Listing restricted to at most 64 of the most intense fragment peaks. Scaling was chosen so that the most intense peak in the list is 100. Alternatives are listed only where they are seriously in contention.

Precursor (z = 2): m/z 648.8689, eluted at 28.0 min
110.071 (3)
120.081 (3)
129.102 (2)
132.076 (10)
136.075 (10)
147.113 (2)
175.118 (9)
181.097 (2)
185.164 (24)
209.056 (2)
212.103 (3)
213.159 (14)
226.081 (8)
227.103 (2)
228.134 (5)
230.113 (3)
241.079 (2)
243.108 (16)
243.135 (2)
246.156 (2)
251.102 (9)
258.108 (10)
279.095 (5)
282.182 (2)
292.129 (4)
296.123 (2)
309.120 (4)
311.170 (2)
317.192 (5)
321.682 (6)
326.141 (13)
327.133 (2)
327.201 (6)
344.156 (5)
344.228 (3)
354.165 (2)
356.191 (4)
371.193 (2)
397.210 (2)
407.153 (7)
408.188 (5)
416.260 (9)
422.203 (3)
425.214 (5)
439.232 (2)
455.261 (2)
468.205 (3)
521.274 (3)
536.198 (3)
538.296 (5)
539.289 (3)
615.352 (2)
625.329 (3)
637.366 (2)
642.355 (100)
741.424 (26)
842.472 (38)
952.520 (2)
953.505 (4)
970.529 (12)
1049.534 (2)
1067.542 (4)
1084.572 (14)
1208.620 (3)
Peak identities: y(1) = 175.118; y(2) = 246.156; y(3) = 317.192; y(4) = 416.260; y(6) = 642.355; y(6)^2 = 321.682; y(7) = 741.424; y(8) = 842.472; y(9) = 970.529; y(10) = 1084.572; b(2) = 213.159; b(3) = 327.201; b(4) = 455.261; y(6)-NH3 = 625.329; y(9)-H2O = 952.520; y(9)-NH3 = 953.505; y(10)-NH3 = 1067.542; b(5)-H2O = 538.296; b(6)-H2O = 637.366; a(2) = 185.164; internal-QT-H2O = 212.103; internal-PE = 227.103; internal-LN = 228.134; internal-QT = 230.113; internal-NQ = 243.108; internal-NQT = 344.156; internal-LNQ = 356.191; internal-EVAA = 371.193; internal-PEVA = 397.210
Best hit: VLNQTVPEVAAR
Probability correct: 99%
Modifications: none; Matched intensity: 70%; Bond coverage: 9 of 11; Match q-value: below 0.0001; Measured neutral mass: 1295.723 Da

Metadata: Proteolytic enzyme: trypsin. Spectra were acquired by HCD fragmentation; the instrument was Q Exactive.